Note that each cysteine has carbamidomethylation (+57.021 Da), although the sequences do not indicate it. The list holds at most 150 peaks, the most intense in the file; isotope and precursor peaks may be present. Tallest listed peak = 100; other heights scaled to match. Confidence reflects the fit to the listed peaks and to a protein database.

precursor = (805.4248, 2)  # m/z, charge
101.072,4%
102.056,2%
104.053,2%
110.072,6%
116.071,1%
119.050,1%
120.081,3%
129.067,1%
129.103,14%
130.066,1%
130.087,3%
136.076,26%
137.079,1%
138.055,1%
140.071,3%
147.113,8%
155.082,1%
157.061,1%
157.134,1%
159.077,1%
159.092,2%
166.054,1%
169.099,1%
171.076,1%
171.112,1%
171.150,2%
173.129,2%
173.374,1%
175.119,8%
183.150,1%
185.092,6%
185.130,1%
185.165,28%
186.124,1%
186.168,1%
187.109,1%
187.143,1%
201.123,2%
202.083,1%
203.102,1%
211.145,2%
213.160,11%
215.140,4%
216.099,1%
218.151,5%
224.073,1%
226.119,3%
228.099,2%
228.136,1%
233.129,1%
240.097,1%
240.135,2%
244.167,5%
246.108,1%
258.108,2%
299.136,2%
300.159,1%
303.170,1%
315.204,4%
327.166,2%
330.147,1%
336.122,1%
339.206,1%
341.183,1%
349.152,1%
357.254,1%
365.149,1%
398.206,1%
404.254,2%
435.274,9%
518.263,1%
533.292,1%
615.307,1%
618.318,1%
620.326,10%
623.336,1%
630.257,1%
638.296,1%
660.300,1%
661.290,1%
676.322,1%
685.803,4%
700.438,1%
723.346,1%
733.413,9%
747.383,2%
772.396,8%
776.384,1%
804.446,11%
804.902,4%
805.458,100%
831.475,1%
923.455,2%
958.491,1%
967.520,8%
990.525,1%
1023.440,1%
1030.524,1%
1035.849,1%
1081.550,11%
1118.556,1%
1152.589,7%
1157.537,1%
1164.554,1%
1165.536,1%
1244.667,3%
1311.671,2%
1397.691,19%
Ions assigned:
imm E 102.056
y1-18 129.103
y1-17 130.087
imm Y 136.076
imm Y isotope 137.079
y1 147.113
internal-AL-28 157.134
internal-GT 159.077
internal-SV-18 169.099
internal-VA 171.112
internal-AL 185.130
a2 185.165
a2 isotope 186.168
internal-SV 187.109
y2-17 201.123
b2 213.160
y2 218.151
internal-SGT-18 228.099
internal-SGT 246.108
b4-18 339.206
internal-ANY 349.152
y4 404.254
y5 533.292
y12-18^2+ 618.318
y6 620.326
y7 733.413
y15-17^2+ 747.383
y9 967.520
b10 990.525
y10 1081.550
y11 1152.589
y14 1397.691
Candidates, best first:
1) VISGTANYALSESVAK: high
PTMs: none
Calculated mass: 1608.8359 Da
Share of listed intensity explained: 43%
From protein: ribose-phosphate diphosphokinase (Tb11.02.0530, Q386K8)
Location: 124-139

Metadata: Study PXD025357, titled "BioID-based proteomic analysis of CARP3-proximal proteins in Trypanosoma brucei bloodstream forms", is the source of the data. The sample was taken from Trypanosoma brucei. The sample: material: cells; time: bloodstream form. Protein digestion was performed with trypsin. Run on Q Exactive. Fragment peaks have been charge-reduced to 1+ wherever their charge could be determined.